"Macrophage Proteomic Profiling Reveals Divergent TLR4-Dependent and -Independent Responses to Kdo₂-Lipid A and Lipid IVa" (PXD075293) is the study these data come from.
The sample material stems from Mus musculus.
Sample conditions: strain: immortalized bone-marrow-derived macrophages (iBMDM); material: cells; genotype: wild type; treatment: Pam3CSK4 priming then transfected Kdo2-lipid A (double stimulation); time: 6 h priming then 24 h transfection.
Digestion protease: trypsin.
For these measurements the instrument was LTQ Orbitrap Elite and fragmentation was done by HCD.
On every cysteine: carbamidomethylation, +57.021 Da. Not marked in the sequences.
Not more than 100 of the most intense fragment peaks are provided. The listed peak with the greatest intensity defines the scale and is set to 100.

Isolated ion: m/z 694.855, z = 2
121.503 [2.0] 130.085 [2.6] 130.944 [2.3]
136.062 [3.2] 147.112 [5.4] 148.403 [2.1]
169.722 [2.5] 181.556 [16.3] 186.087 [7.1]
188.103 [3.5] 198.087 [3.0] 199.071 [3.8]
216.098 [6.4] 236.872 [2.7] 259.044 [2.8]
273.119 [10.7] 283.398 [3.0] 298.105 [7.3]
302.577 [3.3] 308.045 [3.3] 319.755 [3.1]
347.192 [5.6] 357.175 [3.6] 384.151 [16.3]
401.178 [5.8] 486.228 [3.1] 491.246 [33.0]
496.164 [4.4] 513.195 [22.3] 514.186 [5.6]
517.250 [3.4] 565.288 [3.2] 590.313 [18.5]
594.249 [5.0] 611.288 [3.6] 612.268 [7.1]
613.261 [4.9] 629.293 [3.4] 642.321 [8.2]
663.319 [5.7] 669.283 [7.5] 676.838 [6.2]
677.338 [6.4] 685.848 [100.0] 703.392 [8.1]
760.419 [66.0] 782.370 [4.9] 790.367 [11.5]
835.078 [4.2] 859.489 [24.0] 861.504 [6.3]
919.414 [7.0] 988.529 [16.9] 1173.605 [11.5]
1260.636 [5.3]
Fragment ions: 147.112 y1 +K | 347.192 y3 +AE | 491.246 y5 +GS | 590.313 y6 +V | 703.392 y7 +L | 760.419 y8 +G | 859.489 y9 +V | 988.529 y10 +E | 1173.605 y12 +GQ | 1260.636 y13 +S | 216.098 b2 +QS | 273.119 b3 +G | 401.178 b4 +Q | 629.293 b6 +EV | 130.085 y1-NH3 | 198.087 b2-H2O | 199.071 b2-NH3 | 384.151 b4-NH3 | 513.195 b5-NH3 | 612.268 b6-NH3 | 669.283 b7-NH3 | 782.370 b8-NH3 | 188.103 a2 | 685.848 p-H2O 2+ | 186.087 int. GQ | 357.175 int. QEV
Peptide call: QSGQEVGLVGSAEK
Match confidence: almost certain, 99%
PTMs: none
Molecular formula: C57H97N17O23
Share of listed intensity explained: 74%
Species: Mus musculus
Measured neutral mass: 1387.695 Da